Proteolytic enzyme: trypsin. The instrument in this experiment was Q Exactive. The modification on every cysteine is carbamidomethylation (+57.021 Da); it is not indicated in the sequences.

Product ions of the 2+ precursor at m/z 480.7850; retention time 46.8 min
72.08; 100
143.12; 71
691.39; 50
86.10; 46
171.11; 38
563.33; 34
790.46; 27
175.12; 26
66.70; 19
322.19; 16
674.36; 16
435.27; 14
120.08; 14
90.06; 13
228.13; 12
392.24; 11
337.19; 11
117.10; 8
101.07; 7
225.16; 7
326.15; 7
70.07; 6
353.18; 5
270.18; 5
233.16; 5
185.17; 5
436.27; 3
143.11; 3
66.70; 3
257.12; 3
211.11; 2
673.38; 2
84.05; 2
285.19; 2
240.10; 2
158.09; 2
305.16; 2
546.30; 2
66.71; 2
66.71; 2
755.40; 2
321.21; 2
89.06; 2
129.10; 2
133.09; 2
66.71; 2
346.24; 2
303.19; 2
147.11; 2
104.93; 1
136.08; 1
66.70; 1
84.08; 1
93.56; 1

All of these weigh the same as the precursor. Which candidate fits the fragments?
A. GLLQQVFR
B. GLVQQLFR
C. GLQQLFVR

B

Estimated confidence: 99%
Annotated peaks:
mz,ion
175.12,y1
322.19,y2
435.27,y3
563.33,y4
691.39,y5
790.46,y6
171.11,b2
270.18,b3
158.09,y1-NH3
305.16,y2-NH3
546.30,y4-NH3
674.36,y5-NH3
143.12,a2
228.13,int. VQ
257.12,int. QQ
72.08,immonium V
84.05,immonium Q-NH3
86.10,immonium L/I
101.07,immonium Q
120.08,immonium F